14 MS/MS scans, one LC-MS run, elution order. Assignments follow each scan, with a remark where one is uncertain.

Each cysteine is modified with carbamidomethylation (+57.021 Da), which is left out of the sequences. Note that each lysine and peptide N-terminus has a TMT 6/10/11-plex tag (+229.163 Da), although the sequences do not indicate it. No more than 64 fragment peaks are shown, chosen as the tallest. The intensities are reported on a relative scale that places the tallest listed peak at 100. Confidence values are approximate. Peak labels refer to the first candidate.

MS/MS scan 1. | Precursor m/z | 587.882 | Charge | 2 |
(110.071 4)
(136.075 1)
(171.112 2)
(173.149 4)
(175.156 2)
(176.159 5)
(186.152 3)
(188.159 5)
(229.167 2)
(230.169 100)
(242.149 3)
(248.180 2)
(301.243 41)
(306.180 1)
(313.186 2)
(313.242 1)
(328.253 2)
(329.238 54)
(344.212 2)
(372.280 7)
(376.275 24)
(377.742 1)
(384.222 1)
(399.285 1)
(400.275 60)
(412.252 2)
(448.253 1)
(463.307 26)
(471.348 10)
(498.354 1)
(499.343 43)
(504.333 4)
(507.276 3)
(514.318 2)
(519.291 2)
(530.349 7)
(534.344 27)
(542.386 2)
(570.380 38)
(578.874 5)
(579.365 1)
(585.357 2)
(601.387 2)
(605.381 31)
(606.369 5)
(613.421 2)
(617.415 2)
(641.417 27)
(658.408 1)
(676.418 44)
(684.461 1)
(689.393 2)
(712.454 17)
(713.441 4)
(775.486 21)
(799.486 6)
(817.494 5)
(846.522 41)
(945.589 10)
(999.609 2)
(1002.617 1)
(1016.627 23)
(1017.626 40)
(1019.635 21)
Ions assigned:
- 171.112: internal AV
- 230.169: intact tag
- 242.149: internal AVA
- 301.243: a1
- 313.186: internal AVAA
- 329.238: b1
- 372.280: a2
- 376.275: y1
- 400.275: b2
- 463.307: y2
- 471.348: a3
- 499.343: b3
- 534.344: y3
- 542.386: a4
- 570.380: b4
- 578.874: p-18^2
- 579.365: p-17^2
- 605.381: y4
- 613.421: a5
- 641.417: b5
- 658.408: y5-18
- 676.418: y5
- 684.461: a6
- 712.454: b6
- 775.486: y6
- 799.486: b7
- 846.522: y7
Candidate: VAVAAASK [0.99]

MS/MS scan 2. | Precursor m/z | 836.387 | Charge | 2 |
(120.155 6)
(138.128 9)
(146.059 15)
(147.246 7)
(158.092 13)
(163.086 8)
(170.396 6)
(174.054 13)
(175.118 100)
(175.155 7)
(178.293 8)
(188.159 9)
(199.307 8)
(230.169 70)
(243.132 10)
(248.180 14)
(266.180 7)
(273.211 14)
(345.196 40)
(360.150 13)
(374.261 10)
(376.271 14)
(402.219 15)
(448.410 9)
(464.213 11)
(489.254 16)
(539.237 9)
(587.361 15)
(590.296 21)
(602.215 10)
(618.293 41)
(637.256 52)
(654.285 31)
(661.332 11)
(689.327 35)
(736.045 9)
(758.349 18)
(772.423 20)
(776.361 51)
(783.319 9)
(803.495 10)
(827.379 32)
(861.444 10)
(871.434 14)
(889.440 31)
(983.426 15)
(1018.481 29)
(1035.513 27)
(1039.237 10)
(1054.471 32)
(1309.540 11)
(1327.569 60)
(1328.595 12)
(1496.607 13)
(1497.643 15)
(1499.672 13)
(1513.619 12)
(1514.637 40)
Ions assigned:
- 158.092: y1-17
- 175.118: y1
- 230.169: intact tag
- 243.132: internal LE
- 345.196: b1
- 360.150: y3-17
- 402.219: b2
- 464.213: y4
- 489.254: b3
- 590.296: a4
- 618.293: b4
- 637.256: y5-17
- 654.285: y5
- 661.332: a5
- 689.327: b5
- 758.349: b6-18
- 776.361: b6
- 783.319: y6
- 827.379: p-18^2
- 861.444: a7
- 871.434: b7-18
- 889.440: b7
- 983.426: y8
- 1018.481: b8
- 1054.471: y9
- 1309.540: y12-18
- 1327.569: y12
- 1497.643: b12
Candidate: DGSEASLEW(kyn)SSDR [0.90]

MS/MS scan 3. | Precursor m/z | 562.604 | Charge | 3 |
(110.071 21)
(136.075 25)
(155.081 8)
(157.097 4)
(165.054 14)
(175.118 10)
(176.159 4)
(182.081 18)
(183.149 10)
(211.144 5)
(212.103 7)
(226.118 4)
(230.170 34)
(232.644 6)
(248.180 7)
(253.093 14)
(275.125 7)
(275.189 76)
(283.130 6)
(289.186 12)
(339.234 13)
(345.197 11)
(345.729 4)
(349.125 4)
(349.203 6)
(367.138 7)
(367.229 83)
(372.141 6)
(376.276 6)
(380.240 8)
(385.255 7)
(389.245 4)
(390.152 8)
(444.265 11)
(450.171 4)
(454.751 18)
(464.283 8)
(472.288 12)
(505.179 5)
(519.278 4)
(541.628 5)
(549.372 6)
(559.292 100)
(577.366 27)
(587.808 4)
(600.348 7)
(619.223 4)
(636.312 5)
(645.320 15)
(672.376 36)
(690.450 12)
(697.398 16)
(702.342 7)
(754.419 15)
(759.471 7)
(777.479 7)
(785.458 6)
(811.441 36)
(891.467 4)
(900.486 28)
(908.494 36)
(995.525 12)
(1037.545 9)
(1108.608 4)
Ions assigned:
- 110.071: imm(H)
- 136.075: imm(Y)
- 182.081: y1
- 230.170: intact tag
- 283.130: y2
- 345.197: b1
- 367.138: internal HDN
- 390.152: internal DHH
- 444.265: b2
- 505.179: internal DHHD
- 519.278: b7^2
- 559.292: b3
- 587.808: b8^2
- 636.312: b9-18^2
- 645.320: b9^2
- 672.376: b4
- 702.342: b10^2
- 785.458: b5
- 900.486: b6
- 1037.545: b7
Candidate: DVDIIDHHDNTY [0.99]

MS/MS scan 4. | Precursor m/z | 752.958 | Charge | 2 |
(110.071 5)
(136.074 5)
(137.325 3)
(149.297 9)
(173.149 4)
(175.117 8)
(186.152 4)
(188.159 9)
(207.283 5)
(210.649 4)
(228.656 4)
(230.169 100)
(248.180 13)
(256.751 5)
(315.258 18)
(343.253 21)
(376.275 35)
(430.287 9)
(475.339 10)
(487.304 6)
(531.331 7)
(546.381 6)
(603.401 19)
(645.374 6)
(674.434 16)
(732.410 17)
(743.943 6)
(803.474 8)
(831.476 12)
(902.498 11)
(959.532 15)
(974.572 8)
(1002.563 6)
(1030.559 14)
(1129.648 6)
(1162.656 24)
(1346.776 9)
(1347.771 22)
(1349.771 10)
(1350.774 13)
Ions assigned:
- 230.169: intact tag
- 315.258: a1
- 343.253: b1
- 376.275: y1
- 430.287: b2
- 475.339: y2
- 531.331: b3
- 546.381: y3
- 603.401: y4
- 645.374: b5
- 674.434: y5
- 732.410: b6
- 743.943: p-18^2
- 803.474: a7
- 831.476: b7
- 902.498: b8
- 959.532: b9
- 974.572: y9
- 1030.559: b10
- 1129.648: b11
- 1162.656: y11
Candidate: LSTGGSVAGAVK [0.99]

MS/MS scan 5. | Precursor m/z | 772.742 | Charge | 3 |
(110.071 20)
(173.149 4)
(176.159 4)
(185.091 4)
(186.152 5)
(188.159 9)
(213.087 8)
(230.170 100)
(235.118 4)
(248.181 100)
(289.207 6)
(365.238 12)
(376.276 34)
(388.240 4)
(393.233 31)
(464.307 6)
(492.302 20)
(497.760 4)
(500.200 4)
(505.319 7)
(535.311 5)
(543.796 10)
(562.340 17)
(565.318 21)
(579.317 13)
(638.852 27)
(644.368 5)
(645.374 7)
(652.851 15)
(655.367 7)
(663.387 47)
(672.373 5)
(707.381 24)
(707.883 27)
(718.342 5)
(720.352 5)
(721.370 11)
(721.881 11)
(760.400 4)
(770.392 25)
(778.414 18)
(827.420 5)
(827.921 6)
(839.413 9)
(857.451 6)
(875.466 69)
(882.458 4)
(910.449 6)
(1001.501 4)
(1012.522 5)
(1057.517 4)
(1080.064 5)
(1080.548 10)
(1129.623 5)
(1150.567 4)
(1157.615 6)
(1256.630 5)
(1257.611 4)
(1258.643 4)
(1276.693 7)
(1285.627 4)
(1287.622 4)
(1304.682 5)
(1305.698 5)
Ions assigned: none
Candidate: unknown

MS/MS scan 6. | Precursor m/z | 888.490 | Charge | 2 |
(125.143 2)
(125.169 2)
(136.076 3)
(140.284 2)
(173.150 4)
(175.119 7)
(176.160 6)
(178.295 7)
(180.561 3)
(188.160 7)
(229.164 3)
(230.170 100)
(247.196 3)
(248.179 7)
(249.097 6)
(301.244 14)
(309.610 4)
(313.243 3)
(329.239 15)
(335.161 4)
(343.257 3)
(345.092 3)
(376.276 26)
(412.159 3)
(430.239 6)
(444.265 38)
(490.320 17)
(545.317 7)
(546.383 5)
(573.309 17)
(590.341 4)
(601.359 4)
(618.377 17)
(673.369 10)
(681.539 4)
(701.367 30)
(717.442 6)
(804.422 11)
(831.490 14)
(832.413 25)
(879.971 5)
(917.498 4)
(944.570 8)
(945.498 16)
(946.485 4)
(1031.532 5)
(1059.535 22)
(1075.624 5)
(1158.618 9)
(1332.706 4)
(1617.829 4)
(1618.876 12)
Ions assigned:
- 230.170: intact tag
- 301.244: a1
- 329.239: b1
- 376.276: y1
- 444.265: b2
- 490.320: y2
- 545.317: a3
- 573.309: b3
- 601.359: y3-17
- 618.377: y3
- 673.369: a4
- 701.367: b4
- 717.442: y4
- 831.490: y5
- 832.413: b5
- 879.971: p-17^2
- 917.498: a6
- 944.570: y6
- 945.498: b6
- 1059.535: b7
- 1075.624: y7
- 1332.706: y9
Candidate: VDEQMLNVQNK [0.99]

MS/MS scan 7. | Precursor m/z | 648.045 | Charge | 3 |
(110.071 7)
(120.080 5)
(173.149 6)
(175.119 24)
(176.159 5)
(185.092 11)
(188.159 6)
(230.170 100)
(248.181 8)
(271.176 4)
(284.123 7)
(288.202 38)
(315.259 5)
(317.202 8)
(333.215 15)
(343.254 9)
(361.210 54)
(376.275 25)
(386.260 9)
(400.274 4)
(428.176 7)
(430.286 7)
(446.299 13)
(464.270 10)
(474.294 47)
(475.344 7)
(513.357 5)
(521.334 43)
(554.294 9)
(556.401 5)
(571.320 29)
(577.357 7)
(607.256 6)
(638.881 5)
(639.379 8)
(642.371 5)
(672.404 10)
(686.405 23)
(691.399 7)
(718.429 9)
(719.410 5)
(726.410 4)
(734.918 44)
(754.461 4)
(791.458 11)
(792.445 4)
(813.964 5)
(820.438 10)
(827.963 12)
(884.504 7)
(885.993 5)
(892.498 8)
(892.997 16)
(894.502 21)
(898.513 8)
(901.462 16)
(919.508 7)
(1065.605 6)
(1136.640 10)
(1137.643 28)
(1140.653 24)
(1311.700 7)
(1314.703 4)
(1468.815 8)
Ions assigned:
- 175.119: y1
- 230.170: intact tag
- 271.176: y2-17
- 284.123: internal PGE
- 288.202: y2
- 333.215: a1
- 361.210: b1
- 428.176: internal PTND
- 446.299: a2
- 474.294: b2
- 521.334: y7^2
- 554.294: y5-17
- 571.320: y5
- 642.371: p-17^3
- 686.405: b8^2
- 734.918: y11^2
- 791.458: y12^2
- 827.963: b11^2
- 884.504: b12^2
- 898.513: internal PTNDLK
- 901.462: b6
Candidate: MIPTNDLKPGELR [0.99]

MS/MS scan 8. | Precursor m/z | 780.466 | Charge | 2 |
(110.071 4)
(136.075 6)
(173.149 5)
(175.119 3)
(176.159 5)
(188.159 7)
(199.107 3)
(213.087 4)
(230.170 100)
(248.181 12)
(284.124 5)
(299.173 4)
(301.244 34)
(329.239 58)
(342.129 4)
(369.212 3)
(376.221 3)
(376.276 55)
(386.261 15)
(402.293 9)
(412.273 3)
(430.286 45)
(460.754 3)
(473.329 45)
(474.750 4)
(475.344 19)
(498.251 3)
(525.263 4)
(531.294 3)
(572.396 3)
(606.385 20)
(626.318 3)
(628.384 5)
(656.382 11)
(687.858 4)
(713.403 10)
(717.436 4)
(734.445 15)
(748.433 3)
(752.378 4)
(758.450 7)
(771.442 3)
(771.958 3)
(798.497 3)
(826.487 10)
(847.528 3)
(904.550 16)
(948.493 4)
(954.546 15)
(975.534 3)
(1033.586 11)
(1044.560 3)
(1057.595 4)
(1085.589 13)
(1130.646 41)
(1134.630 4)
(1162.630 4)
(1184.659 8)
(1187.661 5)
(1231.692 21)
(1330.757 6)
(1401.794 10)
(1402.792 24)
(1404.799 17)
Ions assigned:
- 199.107: internal TP
- 230.170: intact tag
- 284.124: internal PEG
- 299.173: internal GLQ
- 301.244: a1
- 329.239: b1
- 376.276: y1
- 402.293: a2
- 412.273: b2-18
- 430.286: b2
- 475.344: y2
- 525.263: internal PEGLQ
- 606.385: y3
- 628.384: a4
- 656.382: b4
- 713.403: b5
- 734.445: y4
- 771.958: p-17^2
- 798.497: a6
- 826.487: b6
- 847.528: y5
- 904.550: y6
- 954.546: b7
- 1033.586: y7
- 1057.595: a8
- 1085.589: b8
- 1130.646: y8
- 1184.659: b9
- 1231.692: y9
Candidate: VTPEGLQMVK [0.99]

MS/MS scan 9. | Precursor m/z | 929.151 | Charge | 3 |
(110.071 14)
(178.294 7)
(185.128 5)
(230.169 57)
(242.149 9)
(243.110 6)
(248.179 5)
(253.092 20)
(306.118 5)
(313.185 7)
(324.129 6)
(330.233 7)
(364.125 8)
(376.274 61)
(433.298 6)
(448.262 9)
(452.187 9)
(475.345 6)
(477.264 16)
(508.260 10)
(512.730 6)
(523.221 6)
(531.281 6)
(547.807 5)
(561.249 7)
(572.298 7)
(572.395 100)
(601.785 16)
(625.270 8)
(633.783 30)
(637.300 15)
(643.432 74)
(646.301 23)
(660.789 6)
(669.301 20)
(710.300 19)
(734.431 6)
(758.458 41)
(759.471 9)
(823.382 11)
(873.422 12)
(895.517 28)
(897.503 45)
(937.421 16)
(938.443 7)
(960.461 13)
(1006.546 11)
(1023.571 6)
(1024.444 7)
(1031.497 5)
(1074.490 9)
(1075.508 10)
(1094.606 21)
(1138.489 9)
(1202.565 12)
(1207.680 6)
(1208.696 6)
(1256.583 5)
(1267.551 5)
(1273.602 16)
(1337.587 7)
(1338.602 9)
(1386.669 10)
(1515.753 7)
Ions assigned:
- 110.071: imm(H)
- 185.128: internal AI
- 230.169: intact tag
- 242.149: internal IQ
- 253.092: internal HD
- 313.185: internal QAI
- 324.129: internal HDA
- 376.274: y1
- 448.262: y6^2
- 452.187: internal AQHD
- 475.345: y2
- 547.807: y8^2
- 572.395: y3
- 643.432: y4
- 646.301: b3-64
- 710.300: b3
- 758.458: y5
- 823.382: b4
- 873.422: b5-64
- 895.517: y6
- 937.421: b5
- 960.461: b6-64
- 1006.546: y7-17
- 1023.571: y7
- 1024.444: b6
- 1094.606: y8
- 1138.489: b7
- 1202.565: b8-64
- 1207.680: y9
- 1273.602: b9-64
- 1337.587: b9
- 1338.602: b9 M+1
Candidate: M(ox)W(diox)DLNSNQAIQIAQHDAPVK [0.90]

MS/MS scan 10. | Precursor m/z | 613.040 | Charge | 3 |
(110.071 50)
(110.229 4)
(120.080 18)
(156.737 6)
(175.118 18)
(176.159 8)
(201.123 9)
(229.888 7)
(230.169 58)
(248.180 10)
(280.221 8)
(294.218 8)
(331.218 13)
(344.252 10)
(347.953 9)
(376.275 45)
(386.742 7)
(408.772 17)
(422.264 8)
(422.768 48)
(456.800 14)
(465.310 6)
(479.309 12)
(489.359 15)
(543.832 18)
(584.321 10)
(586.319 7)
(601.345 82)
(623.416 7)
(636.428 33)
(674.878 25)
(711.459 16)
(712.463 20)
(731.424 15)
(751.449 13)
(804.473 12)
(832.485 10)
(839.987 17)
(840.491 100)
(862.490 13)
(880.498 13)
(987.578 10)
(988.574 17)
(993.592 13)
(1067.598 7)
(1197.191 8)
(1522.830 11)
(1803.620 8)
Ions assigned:
- 120.080: imm(F)
- 230.169: intact tag
- 294.218: b1^2
- 376.275: y1
- 422.768: b3^2
- 479.309: b4^2
- 489.359: y2
- 543.832: b5^2
- 601.345: b6^2
- 636.428: y3
- 674.878: b7^2
- 731.424: b8^2
- 751.449: y4
- 862.490: y5-18
- 880.498: y5
- 993.592: y6
Candidate: KQELEDFIK [0.50]; else KQELEDFLK [0.50]
I/L variants: identical fragment masses.

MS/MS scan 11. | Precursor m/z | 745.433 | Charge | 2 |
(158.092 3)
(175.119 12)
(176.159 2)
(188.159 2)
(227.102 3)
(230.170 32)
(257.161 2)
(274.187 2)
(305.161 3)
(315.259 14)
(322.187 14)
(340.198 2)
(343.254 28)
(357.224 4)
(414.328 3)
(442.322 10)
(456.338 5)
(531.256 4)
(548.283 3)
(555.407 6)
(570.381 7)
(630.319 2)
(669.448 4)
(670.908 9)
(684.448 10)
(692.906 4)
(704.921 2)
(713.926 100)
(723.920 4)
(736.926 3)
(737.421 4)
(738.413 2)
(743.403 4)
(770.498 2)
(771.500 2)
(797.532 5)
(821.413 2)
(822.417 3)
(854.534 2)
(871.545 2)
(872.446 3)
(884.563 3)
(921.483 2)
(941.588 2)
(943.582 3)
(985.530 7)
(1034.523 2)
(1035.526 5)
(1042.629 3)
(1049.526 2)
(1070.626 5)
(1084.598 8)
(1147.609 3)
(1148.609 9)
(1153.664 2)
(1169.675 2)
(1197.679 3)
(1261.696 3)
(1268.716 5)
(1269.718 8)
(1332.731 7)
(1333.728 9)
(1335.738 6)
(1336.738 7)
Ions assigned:
- 158.092: y1-17
- 175.119: y1
- 230.170: intact tag
- 305.161: y2-17
- 315.259: a1
- 322.187: y2
- 343.254: b1
- 456.338: b2
- 531.256: y4-17
- 548.283: y4
- 570.381: b3
- 669.448: b4
- 770.498: b5
- 821.413: y7
- 871.545: b6
- 1034.523: y9
- 1147.609: y10
Candidate: LLNVTTAPEFR [0.99]

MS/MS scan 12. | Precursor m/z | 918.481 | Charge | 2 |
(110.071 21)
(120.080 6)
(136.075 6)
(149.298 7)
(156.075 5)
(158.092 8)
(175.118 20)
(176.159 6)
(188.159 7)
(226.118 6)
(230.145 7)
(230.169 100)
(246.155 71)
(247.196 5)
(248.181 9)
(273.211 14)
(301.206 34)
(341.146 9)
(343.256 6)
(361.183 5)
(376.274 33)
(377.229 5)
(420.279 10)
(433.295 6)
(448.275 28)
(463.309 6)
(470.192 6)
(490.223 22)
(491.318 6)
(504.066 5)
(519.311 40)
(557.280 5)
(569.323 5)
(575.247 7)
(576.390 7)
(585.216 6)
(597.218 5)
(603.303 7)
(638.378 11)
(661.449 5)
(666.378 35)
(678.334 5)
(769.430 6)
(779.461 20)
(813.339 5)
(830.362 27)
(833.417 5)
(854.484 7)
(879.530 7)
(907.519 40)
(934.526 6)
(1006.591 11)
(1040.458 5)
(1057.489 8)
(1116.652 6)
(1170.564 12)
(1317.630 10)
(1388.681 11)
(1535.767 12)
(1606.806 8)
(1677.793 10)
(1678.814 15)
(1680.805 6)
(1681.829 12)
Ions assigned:
- 120.080: imm(F)
- 158.092: y1-17
- 175.118: y1
- 226.118: internal PQ
- 230.169: intact tag
- 246.155: y2
- 273.211: a1
- 301.206: b1
- 341.146: internal PQD
- 361.183: y3
- 420.279: a2
- 448.275: b2
- 490.223: y4
- 491.318: a3
- 519.311: b3
- 585.216: internal PQDED
- 666.378: b4
- 779.461: b5
- 813.339: y7-17
- 830.362: y7
- 879.530: a6
- 907.519: b6
- 1006.591: b7
- 1040.458: y9-17
- 1057.489: y9
- 1170.564: y10
- 1317.630: y11
- 1388.681: y12
Candidate: AFAFIQVPQDEDAR [0.99]

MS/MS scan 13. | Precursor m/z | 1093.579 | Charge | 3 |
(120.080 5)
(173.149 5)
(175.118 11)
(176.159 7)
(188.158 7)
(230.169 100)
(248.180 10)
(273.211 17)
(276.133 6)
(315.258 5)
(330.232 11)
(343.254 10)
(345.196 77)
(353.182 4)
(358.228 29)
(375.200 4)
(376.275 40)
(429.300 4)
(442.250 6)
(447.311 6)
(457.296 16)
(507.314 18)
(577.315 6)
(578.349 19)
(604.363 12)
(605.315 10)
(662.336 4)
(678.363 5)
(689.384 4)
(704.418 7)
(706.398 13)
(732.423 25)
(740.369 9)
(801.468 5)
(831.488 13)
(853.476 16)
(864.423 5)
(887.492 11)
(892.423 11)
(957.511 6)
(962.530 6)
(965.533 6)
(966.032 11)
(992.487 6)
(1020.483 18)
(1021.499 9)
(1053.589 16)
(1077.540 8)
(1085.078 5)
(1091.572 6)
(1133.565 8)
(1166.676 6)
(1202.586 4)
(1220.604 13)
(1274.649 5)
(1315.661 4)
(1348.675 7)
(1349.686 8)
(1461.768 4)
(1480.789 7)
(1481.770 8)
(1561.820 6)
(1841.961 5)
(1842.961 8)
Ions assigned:
- 120.080: imm(F)
- 175.118: y1
- 230.169: intact tag
- 330.232: a1
- 353.182: internal PPGT
- 358.228: b1
- 375.200: internal VFQ
- 429.300: a2
- 457.296: b2
- 604.363: b3
- 732.423: b4
- 740.369: y6
- 831.488: b5
- 962.530: b6
- 965.533: y18^2
- 966.032: y18^2 M+1
- 1077.540: y9-17
- 1085.078: y20-18^2
- 1091.572: b7
- 1220.604: b8
- 1348.675: b9
- 1349.686: b9 M+1
- 1461.768: b25-18^2
Candidate: QVFQVMEEQPPGTLVGTIPTRPGFTYR at M+1 [0.90]

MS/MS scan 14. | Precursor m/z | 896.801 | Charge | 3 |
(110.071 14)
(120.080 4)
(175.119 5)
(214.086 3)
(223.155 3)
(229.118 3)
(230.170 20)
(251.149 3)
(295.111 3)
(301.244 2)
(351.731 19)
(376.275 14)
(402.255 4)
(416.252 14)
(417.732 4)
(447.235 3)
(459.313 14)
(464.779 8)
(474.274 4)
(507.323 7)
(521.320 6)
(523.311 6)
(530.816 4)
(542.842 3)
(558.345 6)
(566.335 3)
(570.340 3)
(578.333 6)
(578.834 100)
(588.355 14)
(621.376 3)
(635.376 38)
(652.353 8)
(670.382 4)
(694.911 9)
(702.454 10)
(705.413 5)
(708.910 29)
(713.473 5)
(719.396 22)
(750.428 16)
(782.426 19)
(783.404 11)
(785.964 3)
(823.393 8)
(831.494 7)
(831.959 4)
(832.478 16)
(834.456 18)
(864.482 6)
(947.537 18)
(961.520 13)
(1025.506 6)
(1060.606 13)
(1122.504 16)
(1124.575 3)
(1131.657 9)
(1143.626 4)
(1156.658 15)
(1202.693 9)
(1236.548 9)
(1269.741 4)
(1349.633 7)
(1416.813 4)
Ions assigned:
- 110.071: imm(H)
- 120.080: imm(F)
- 175.119: y1
- 230.170: intact tag
- 447.235: y3-17
- 558.345: b3
- 670.382: b10^2
- 705.413: b4
- 823.393: y6
- 832.478: b13^2
- 834.456: b5
- 947.537: b6
- 1122.504: y9
- 1131.657: b8
- 1202.693: b9
- 1236.548: y10
- 1349.633: y11
Candidate: SLQFELIAAHLNPSDTEEW(kyn)VR [0.85]

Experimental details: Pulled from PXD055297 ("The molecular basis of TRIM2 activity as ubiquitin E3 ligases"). Species in the dataset: Homo sapiens and Mus musculus. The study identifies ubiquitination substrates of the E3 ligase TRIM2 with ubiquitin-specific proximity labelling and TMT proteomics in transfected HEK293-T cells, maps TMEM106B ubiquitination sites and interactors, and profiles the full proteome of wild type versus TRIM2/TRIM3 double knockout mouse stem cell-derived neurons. Recorded for this sample: method: TMT isobaric labelling, high pH reversed-phase fractionation, nanoLC-MS/MS DDA; fraction: fraction 3. The digestion used trypsin. The fragments were produced by HCD.